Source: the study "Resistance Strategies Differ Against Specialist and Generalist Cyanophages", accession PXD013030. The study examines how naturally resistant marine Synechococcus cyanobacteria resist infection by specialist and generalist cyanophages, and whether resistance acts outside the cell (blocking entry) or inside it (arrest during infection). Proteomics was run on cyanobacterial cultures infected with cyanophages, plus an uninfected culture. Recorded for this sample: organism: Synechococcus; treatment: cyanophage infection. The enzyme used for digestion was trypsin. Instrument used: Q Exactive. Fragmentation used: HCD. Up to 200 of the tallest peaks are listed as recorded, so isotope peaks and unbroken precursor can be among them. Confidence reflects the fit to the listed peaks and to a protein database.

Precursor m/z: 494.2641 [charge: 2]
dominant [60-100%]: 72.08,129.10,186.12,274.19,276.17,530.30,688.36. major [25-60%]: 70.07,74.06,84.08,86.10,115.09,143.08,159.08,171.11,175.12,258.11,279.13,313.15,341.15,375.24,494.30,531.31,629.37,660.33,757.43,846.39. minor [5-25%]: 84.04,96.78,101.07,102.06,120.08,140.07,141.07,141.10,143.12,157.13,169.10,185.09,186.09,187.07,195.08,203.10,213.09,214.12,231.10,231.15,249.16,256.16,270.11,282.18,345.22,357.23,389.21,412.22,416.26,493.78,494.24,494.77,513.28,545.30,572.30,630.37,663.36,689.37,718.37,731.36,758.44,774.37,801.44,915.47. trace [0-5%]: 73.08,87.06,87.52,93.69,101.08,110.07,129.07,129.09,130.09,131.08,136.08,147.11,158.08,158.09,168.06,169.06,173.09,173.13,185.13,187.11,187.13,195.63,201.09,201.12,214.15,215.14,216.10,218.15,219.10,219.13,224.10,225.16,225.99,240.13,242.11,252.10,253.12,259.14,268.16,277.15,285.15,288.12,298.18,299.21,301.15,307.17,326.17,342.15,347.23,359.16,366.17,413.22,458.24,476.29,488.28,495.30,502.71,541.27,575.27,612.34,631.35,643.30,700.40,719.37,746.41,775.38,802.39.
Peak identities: y1 +R (175.12), y2 +V (274.19), y3 +A (345.22), y4 +A (416.26), y5 +N (530.30), y6 +V (629.37), y7 +A (700.40), y8 +G (757.43), b2 +ET (231.10), b3 +G (288.12), b4 +A (359.16), b7 +VNA (643.30), y1-NH3 (158.09), y5-NH3 (513.28), y6-NH3 (612.34), b2-H2O (213.09), b3-H2O (270.11), b4-H2O (341.15), a1 (102.06), a2 (203.10), imm(V) (72.08), imm(T) (74.06), imm(E-H2O) (84.04), imm(N) (87.06), imm(V) M+1 (73.08), b4-H2O M+1 (342.15), y5 M+1 (531.31), y6 M+1 (630.37), y8 M+1 (758.44)
What it could be:
1. ETGAVNAAVR (prob. 0.99)
Mods: none
Theoretical neutral mass: 986.5145 Da
Mass error: -0.9 ppm
Intensity explained: 32%
Precursor neutral mass: 986.514 Da